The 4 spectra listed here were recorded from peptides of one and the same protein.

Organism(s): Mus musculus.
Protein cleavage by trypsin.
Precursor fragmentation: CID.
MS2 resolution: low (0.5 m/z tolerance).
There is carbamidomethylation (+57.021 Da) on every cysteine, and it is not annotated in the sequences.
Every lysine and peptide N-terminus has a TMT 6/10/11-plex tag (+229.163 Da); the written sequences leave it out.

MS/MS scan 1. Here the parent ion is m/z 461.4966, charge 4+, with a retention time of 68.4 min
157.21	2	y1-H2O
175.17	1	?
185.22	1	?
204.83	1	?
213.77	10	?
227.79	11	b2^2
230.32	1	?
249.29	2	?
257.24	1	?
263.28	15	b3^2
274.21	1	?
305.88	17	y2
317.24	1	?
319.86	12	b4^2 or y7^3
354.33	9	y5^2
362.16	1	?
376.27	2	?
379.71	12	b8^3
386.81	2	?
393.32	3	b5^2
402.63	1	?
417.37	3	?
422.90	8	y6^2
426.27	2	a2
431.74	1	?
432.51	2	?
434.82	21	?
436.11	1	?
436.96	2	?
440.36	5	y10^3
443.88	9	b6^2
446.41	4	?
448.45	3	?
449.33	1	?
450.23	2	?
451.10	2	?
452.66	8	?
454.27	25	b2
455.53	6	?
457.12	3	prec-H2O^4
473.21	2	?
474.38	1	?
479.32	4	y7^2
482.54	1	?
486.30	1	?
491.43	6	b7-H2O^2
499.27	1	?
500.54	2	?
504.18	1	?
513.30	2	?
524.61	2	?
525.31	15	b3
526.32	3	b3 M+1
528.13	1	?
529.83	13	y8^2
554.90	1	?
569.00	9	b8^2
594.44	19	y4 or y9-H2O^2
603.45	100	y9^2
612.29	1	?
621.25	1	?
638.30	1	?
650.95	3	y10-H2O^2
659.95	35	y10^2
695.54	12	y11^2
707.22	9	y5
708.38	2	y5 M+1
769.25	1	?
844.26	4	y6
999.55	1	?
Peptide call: SHAIFTIHLCQMR
Probability correct: 0.99

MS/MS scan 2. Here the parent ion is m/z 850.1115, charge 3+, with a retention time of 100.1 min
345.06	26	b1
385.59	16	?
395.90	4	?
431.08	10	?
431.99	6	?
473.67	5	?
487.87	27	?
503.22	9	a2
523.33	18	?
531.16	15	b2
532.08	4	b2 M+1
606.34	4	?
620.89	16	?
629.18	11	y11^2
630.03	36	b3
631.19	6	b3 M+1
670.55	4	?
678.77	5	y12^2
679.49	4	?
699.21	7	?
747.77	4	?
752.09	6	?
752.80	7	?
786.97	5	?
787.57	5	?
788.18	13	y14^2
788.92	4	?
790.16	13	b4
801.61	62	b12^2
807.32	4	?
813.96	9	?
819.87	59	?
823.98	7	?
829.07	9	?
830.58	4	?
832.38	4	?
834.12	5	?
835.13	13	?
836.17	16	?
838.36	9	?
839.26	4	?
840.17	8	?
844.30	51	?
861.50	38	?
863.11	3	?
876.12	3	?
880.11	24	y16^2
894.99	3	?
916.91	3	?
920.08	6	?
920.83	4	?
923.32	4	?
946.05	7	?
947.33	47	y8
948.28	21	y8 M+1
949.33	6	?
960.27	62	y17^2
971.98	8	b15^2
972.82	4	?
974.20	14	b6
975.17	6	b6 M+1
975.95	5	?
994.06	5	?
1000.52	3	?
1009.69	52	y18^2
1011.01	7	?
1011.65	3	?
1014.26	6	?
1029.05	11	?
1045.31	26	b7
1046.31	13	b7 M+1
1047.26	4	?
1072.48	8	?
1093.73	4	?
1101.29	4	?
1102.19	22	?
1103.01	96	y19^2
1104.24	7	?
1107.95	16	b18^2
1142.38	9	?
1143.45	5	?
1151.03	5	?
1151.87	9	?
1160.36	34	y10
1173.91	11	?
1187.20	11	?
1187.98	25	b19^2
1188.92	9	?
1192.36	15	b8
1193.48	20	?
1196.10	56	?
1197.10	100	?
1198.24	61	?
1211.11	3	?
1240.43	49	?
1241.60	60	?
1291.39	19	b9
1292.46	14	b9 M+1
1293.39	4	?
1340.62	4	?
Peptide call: DWVCALAFVPGRPMLLSACR
Probability correct: 0.99

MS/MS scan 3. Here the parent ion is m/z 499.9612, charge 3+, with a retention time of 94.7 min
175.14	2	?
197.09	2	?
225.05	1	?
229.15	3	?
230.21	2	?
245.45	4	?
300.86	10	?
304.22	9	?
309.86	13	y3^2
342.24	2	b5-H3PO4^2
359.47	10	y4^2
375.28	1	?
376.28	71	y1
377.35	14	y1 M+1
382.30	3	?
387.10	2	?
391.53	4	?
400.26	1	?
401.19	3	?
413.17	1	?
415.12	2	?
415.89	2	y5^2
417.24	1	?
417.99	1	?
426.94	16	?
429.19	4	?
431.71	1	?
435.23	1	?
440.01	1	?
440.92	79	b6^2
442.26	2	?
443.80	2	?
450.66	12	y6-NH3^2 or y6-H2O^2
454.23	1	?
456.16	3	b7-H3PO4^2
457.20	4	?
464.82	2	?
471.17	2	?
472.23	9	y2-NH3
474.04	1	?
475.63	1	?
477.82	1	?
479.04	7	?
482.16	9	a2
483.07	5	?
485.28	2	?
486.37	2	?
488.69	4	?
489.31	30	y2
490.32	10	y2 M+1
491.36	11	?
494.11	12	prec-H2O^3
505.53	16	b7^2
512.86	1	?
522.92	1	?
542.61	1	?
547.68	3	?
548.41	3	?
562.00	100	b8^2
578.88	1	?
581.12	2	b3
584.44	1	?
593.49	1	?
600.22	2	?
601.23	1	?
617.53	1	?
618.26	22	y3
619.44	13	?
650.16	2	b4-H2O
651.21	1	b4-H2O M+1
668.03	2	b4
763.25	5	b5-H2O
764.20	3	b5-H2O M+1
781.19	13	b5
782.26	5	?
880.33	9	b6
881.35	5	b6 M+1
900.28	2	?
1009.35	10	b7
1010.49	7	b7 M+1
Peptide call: S[Phospho]LASLVEIK
Probability correct: 0.95

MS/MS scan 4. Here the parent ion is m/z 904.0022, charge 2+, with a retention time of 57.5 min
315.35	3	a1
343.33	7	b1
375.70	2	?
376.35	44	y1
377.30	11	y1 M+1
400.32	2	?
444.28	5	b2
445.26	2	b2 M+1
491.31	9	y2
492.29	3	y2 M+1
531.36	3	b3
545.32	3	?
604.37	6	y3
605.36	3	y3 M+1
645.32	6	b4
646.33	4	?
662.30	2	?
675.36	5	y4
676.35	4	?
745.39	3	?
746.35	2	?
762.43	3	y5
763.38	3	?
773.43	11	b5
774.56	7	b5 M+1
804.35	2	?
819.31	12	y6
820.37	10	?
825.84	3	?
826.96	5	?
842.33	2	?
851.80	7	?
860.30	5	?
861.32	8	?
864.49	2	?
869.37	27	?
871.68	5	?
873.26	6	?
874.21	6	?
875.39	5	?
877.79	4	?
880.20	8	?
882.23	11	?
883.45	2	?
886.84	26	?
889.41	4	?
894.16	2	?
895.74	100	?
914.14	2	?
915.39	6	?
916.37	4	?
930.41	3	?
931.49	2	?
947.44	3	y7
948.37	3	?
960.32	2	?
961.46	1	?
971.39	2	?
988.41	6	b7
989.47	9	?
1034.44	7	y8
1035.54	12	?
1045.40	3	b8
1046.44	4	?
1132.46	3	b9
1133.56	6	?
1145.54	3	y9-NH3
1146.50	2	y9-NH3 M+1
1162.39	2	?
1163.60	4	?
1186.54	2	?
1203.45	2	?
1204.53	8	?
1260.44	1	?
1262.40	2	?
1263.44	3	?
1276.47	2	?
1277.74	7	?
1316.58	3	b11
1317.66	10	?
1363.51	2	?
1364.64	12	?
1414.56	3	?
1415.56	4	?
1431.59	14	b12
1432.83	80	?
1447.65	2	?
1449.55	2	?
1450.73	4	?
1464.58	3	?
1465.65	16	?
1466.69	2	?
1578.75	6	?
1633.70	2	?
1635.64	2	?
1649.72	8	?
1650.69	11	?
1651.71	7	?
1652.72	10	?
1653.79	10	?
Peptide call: LTSNQSQGSALDK
Probability correct: 0.99

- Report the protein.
  Kinesin-like protein KIF21B (Kif21b, Q9QXL1).